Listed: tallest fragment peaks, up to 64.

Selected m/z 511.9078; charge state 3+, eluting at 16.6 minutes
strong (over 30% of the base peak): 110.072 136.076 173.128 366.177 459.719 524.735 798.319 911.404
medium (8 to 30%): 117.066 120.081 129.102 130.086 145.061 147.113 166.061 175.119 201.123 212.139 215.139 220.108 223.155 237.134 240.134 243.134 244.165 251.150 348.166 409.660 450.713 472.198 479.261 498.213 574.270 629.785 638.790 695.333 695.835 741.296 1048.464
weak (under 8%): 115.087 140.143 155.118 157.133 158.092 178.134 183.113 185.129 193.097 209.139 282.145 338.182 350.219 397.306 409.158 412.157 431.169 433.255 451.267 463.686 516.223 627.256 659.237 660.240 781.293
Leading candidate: GSIEVHIGNEC[Carbamidomethyl]YR
Assignment confidence: confident, 99%
Theoretical neutral mass: 1532.7042 Da | Precursor mass error: -1.7 ppm | Intensity explained: 74% | From protein: Cupin 2 conserved barrel domain protein (Cthe_0751, A3DDF7) | Neutral mass: 1532.702 Da
Assignments: 110.072 = imm H; 117.066 = a2; 136.076 = imm Y; 145.061 = b2; 158.092 = y1-NH3; 173.128 = int(SI-CO); 175.119 = y1; 183.113 = int(SI-H2O); 201.123 = int(SI); 209.139 = int(VH-CO); 215.139 = int(IE-CO); 223.155 = int(HI-CO); 237.134 = int(VH); 240.134 = b3-H2O; 243.134 = int(IE); 251.150 = int(HI); 338.182 = y2; 348.166 = int(EVH-H2O); 350.219 = int(VHI); 366.177 = int(EVH); 479.261 = int(IEVH); 498.213 = y3; 516.223 = y8-NH3++; 524.735 = y8++; 574.270 = y9++; 627.256 = y4; 629.785 = y10-H2O++; 638.790 = y10++; 695.333 = y11++; 695.835 = y11++ M+1; 741.296 = y5; 781.293 = y6-NH3; 798.319 = y6; 911.404 = y7; 1048.464 = y8

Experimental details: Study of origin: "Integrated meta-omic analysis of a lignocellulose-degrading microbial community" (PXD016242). Sample details: organism: SEM1b microbial consortium (Ruminiclostridium thermocellum, Coprothermobacter proteolyticus, Methanothermobacter thermautotrophicus and others); material: cells from culture; medium: spruce cellulose medium; time: 13 h. The proteins underwent trypsin digestion. The instrument was Q Exactive, and the fragmentation method was HCD.